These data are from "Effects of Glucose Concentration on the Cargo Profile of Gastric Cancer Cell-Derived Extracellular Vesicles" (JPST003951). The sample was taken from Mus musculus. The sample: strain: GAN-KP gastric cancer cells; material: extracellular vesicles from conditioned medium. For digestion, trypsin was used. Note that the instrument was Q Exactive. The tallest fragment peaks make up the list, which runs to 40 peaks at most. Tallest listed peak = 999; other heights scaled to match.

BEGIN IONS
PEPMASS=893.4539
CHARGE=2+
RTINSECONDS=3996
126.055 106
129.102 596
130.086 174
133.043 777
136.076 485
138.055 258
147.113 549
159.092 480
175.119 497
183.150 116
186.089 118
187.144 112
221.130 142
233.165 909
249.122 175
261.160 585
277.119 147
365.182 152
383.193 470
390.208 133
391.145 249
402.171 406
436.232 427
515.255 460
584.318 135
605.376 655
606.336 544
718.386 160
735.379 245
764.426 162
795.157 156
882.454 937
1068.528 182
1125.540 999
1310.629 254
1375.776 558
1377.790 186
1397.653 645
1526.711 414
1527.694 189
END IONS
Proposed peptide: LFKSGQGWFEGLFNR - 0.99
Matched intensity: 49%; Bonds covered: 10 of 14; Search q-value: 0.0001; Protein match: Envelope polyprotein (Gm53357, Q61876); Residues: 509-523
Assigned peaks: 175.119 y1+ | 436.232 y3+ | 606.336 y5+ | 735.379 y6+ | 882.454 y7+ | 1068.528 y8+ | 1125.540 y9+ | 1310.629 y11+ | 1397.653 y12+ | 261.160 b2+ | 718.386 b7+ | 233.165 a2+ | 186.089 int GQ | 249.122 int FE-CO | 277.119 int FE | 159.092 W immonium